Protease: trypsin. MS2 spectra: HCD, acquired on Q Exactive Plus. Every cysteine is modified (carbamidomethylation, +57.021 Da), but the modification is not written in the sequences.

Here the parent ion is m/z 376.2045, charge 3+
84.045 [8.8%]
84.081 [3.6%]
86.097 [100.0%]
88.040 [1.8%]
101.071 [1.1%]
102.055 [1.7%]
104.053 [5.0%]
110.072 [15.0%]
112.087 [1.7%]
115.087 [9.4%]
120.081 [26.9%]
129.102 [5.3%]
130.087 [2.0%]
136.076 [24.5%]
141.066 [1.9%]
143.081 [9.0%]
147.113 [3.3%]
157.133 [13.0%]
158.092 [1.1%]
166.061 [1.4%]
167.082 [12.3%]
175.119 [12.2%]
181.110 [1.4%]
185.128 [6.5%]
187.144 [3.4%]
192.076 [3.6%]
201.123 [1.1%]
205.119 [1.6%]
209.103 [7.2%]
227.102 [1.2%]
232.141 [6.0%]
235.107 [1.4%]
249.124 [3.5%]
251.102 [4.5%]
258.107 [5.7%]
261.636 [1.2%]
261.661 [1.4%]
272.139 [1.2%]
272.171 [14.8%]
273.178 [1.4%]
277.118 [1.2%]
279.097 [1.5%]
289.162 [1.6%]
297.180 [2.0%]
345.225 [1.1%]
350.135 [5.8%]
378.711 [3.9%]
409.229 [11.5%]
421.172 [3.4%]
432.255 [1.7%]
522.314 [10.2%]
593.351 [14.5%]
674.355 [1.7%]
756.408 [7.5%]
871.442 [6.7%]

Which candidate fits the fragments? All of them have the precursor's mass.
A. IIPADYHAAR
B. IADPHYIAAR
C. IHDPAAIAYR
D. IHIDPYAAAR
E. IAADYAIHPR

E - IAADYAIHPR. b and y ions matched: 1 for A, 3 for B, 2 for C, 1 for D and 12 for E.

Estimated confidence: very strong, 99%
Assignments: y(1) +R at 175.12; y(2) +P at 272.17; y(3) +H at 409.23; y(3)++ at 205.12; y(4) +I at 522.31; y(4)++ at 261.66; y(5) +A at 593.35; y(5)++ at 297.18; y(6) +Y at 756.41; y(6)++ at 378.71; y(7) +D at 871.44; b(2) +IA at 185.13; y(1)-NH3 at 158.09; a(2) at 157.13; AA-CO internal at 115.09; AA internal at 143.08; YA internal at 235.11; DY-CO internal at 251.10; AAD internal at 258.11; DY internal at 279.10; ADY internal at 350.14; AADY internal at 421.17; imm. L/I at 86.10; imm. D at 88.04; imm. H at 110.07; imm. R-NH3 at 112.09; imm. Y at 136.08